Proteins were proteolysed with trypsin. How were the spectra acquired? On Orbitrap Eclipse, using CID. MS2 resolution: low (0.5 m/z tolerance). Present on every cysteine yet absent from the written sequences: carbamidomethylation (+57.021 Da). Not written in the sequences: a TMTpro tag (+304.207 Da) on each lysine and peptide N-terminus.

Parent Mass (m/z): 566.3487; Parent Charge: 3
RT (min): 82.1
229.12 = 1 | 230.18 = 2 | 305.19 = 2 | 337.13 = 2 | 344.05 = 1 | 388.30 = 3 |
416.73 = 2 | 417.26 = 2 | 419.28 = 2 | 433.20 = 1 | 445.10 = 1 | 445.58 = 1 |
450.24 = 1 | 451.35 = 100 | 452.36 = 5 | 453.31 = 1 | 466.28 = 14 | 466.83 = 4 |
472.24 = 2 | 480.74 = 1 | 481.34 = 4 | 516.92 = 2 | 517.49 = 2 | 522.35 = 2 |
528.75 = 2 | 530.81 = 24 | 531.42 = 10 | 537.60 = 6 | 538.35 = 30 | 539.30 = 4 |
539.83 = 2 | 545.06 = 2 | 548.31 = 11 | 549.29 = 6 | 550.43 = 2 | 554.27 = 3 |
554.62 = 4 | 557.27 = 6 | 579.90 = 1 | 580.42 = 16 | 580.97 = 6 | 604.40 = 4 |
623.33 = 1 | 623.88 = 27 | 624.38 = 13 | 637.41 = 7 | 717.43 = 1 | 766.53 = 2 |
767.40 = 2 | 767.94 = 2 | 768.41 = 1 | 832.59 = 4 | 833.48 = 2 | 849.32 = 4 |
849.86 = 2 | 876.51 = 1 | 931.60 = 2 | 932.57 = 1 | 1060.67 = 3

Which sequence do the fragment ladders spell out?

With a charge of 3+, the precursor at m/z 566.3487 amounts to 1696.024 Da as a neutral molecule.

Take water plus a proton (19.018) as the start and read the y series from the C-terminus:
y1 451.35: +432.33 = K(+304.21)
y2 538.35: +87.00 = S
y3 637.41: +99.06 = V
y4 766.53: +129.12 = E
What remains between the final y ion and the whole peptide (MH+)? 930.50 = an open gap

The b series goes from the N-terminus, and its starting value is a proton (1.007):
b2 517.49: +516.48 = a gap that could be D + P, or L/I + V, after taking off the terminal +304.21
b3 604.40: +86.91 = S
b5 832.59: +228.19 = a gap that could be D + L/I, or E + V, or M + P, or N + N
b6 931.60: +99.01 = V
b7 1060.67: +129.07 = E
Going from the last b ion to the whole peptide (MH+ minus water): 618.35 = a gap that could be K(+304.21) + W

That gives <gap 516.48>S<gap 228.19>VEVSK; these steps do not settle the rest.

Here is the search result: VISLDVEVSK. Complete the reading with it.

- [TMTpro]-VI: calculated 516.360, observed 516.48
- LD: calculated 228.111, observed 228.19
Total: 1696.027 Da calculated, 1696.024 Da from the precursor.

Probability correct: 0.99
Peak annotations:
ion	m/z
b5^2	416.73
y1	451.35
y1+i	452.36
b6^2	466.28
b2	517.49
b7^2	530.81
y2	538.35
y2+i	539.30
b8^2	580.42
b3	604.40
b9^2	623.88
y3	637.41
y4	766.53
b5	832.59
b5+i	833.48
b6	931.60
b6+i	932.57
b7	1060.67